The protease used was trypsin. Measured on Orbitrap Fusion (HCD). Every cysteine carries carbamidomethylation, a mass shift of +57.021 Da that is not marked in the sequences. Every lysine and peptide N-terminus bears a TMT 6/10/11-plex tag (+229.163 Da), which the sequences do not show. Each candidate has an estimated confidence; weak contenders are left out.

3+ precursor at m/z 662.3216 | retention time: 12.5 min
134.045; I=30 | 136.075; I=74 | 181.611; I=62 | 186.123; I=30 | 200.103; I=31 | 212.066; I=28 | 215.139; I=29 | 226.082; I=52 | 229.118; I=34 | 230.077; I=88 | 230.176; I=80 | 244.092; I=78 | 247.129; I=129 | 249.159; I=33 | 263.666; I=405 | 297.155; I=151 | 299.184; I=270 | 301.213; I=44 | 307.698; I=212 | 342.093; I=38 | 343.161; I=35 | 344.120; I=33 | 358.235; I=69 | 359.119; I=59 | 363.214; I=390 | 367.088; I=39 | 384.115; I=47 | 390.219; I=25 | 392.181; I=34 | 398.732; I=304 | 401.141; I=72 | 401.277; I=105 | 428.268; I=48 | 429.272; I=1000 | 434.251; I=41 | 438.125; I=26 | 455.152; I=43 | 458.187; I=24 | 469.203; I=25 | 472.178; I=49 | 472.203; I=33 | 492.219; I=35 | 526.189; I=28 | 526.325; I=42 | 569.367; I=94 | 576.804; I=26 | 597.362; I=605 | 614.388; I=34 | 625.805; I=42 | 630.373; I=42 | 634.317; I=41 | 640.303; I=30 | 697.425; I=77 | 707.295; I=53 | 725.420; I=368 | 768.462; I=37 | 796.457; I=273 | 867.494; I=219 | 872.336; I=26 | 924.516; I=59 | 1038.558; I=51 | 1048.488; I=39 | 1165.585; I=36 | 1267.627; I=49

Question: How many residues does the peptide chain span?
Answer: It has 18 residues.

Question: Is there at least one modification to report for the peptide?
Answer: No reportable modification.

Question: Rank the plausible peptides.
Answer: AGAPAQAAGNNDLDNELD
Estimated probability: 0.99

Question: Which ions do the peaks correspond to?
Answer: b3 = 429.272, b5 = 597.362, b6 = 725.420, b7 = 796.457, b8 = 867.494, internal PAQ = 297.155, y2 = 247.129, a3 = 401.277, a5 = 569.367, internal ND = 230.077, internal NE = 244.092, a6 = 697.425, internal GNND = 401.141, b2 = 358.235, b9 = 924.516, internal DNE = 359.119, internal NE-H2O = 226.082, b10 = 1038.558, b12 = 1267.627, b1 = 301.213, b4 = 526.325, a7 = 768.462, internal NDL = 343.161, y2-H2O = 229.118, internal NND = 344.120, y4-H2O = 472.203, internal AQ = 200.103, y1 = 134.045